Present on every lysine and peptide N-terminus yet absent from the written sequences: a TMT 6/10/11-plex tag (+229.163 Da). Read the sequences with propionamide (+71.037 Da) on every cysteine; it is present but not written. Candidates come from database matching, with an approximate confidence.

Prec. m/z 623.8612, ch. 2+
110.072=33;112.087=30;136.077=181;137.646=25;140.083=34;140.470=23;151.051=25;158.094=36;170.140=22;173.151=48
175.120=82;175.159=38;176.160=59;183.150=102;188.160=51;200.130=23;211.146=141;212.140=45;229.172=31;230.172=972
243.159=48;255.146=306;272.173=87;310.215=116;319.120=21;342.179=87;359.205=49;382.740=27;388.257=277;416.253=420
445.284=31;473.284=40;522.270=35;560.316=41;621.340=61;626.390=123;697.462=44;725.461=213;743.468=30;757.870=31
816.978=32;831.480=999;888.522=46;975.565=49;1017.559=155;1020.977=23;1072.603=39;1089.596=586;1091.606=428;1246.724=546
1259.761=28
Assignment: WPIVYSPR, probability 0.99
Mods: only the fixed ones
Explained intensity: 72%
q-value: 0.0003
Source protein: Histone deacetylase 11 (Hdac11, Q91WA3)
Residues: 16-23
Taxon: Mus musculus
Precursor neutral mass: 1245.708 Da
Assignments: 112.09 imm R-NH3, 136.08 imm Y, 158.09 y1-NH3, 175.12 y1, 183.15 internal PI-CO, 211.15 internal PI, 230.17 tag ion, 255.15 y2-NH3, 272.17 y2, 310.22 internal PIV, 342.18 y3-NH3, 359.21 y3, 388.26 a1, 416.25 b1, 522.27 y4, 621.34 y5, 626.39 b3, 697.46 a4, 725.46 b4, 831.48 y7, 888.52 b5, 975.57 b6, 1072.60 b7, 1246.72 precursor

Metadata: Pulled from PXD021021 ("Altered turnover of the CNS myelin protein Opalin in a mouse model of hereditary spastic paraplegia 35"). The biological source of the sample is Mus musculus. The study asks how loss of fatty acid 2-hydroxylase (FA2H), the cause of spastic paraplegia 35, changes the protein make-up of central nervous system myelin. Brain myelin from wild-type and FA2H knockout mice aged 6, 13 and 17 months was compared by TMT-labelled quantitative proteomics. Conditions of this sample: material: brain myelin; mixed conditions: wild type and FA2H knockout at 6, 13 and 17 months. The sample was digested using trypsin. Spectra were acquired on LTQ Orbitrap Velos. Where isotope peaks gave a fragment's charge, it was converted to its singly charged m/z.